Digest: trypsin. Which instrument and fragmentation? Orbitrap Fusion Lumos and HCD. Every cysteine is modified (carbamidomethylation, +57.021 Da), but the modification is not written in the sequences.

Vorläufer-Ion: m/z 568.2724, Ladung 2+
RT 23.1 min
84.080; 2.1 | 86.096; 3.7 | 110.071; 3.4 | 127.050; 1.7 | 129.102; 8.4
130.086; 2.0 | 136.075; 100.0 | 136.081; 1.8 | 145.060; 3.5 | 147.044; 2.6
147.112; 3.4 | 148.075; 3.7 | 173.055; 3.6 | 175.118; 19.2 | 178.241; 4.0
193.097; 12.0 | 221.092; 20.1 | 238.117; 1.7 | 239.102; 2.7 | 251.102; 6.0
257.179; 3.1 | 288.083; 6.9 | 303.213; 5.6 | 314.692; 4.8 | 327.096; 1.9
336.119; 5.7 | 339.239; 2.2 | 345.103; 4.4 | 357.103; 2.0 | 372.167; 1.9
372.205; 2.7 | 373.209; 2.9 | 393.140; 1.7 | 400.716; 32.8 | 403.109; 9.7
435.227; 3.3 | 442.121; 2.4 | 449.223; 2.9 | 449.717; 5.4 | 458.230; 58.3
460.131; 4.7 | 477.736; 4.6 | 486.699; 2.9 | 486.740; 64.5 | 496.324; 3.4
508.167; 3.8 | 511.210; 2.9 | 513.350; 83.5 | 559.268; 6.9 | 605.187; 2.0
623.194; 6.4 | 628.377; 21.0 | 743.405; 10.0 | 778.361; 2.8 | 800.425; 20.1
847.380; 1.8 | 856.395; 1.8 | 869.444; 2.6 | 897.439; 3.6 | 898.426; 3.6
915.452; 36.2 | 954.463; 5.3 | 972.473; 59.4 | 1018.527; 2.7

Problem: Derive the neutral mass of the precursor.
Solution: 1134.530 Da = 2 × (m/z − 1.00728).

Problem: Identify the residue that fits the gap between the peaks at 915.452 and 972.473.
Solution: Gap 57.021: glycine (G), residue mass 57.021.

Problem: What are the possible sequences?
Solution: YGN(+0.98)GDDPLKR
Match probability: 0.99

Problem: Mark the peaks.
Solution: {"84.08": "K-NH3 immonium", "86.10": "L/I immonium", "136.08": "Y immonium", "145.06": "internal GN(+0.98)-CO", "173.06": "internal GN(+0.98)", "175.12": "y1", "193.10": "a2", "221.09": "b2", "288.08": "internal N(+0.98)GD", "303.21": "y2", "314.69": "y5²⁺", "336.12": "b3", "339.24": "internal PLK", "345.10": "internal GN(+0.98)GD", "372.21": "y6²⁺", "393.14": "b4", "400.72": "y7²⁺", "403.11": "internal N(+0.98)GDD", "449.22": "y8-H2O²⁺", "449.72": "y8-NH3²⁺", "458.23": "y8²⁺", "477.74": "y9-H2O²⁺", "486.74": "y9²⁺", "496.32": "y4-NH3", "508.17": "b5", "513.35": "y4", "559.27": "prec-H2O²⁺", "605.19": "b6-H2O", "623.19": "b6", "628.38": "y5", "743.41": "y6", "800.43": "y7", "897.44": "y8-H2O", "898.43": "y8-NH3", "915.45": "y8", "954.46": "y9-H2O", "972.47": "y9"}

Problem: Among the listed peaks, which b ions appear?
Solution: b2, b3, b4, b5 and b6.

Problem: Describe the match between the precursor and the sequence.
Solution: The calculated value is m/z 568.2726, and the resulting error is -0.3 ppm.